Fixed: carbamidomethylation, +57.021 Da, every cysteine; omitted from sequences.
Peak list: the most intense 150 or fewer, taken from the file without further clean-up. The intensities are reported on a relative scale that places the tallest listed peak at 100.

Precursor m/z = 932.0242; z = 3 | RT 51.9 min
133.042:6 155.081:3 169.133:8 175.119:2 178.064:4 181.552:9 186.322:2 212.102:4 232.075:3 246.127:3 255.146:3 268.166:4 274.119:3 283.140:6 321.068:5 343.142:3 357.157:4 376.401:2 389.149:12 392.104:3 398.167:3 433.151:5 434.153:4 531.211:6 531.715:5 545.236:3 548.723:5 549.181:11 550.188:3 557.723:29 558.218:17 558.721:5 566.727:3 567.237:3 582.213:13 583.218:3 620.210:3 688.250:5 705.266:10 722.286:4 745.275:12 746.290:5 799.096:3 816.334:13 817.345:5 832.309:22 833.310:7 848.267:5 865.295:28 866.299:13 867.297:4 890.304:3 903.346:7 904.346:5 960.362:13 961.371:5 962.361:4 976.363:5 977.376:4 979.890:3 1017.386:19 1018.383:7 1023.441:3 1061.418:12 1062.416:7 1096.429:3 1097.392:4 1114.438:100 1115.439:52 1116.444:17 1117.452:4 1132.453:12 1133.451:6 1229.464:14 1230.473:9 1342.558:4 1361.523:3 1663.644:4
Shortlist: {"CPDGQFCPVACCLDPGGASYSCCR": "99%"}
Modifications: only the fixed ones
Formula: C111H168N34O39S6
Calculated mass: 2793.0532 Da
Precursor mass error: -0.9 ppm
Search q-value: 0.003
From protein: Progranulin (GRN, P28799)
Protein positions: 20-43
Protein's organism: Homo sapiens
What each peak is: 133.042 a1, 155.081 PG internal, 175.119 y1, 212.102 PGG internal, 232.075 AC internal, 268.166 PVA internal, 283.140 PGGA internal, 321.068 CC internal, 357.157 CPV internal, 389.149 CLD internal, 392.104 ACC internal, 398.167 PDGQ internal, 434.153 CCL internal, 545.236 PDGQF internal, 548.723 y10-H2O^2+, 549.181 CCLD internal, 550.188 CCLD internal iso1, 557.723 y10^2+, 582.213 y4, 583.218 y4 iso1, 705.266 b6, 745.275 y5, 832.309 y6, 833.310 y6 iso1, 848.267 b7-NH3, 865.295 b7, 866.299 b7 iso1, 867.297 b7 iso2, 903.346 y7, 904.346 y7 iso1, 960.362 y8, 961.371 y8 iso1, 1017.386 y9, 1018.383 y9 iso1, 1061.418 b9, 1062.416 b9 iso1, 1096.429 y10-H2O, 1114.438 y10, 1115.439 y10 iso1, 1116.444 y10 iso2, 1117.452 y10 iso3, 1132.453 b10, 1133.451 b10 iso1, 1229.464 y11, 1230.473 y11 iso1, 1342.558 y12

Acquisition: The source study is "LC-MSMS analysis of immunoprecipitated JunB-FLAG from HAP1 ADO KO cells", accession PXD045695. Sample origin: Homo sapiens. Sample conditions: strain: HAP1; material: cells; genotype: ADO knockout, transfected with JUNB-FLAG plasmid; health: chronic myelogenous leukemia derived cell line; treatment: non-targeting control siRNA; dose: 25 nM siRNA; medium: IMDM; extract: JUNB-FLAG immunoprecipitation (Flag-Trap), Arg-C digest. The mass spectrometer used was Orbitrap Eclipse, with HCD as the fragmentation method.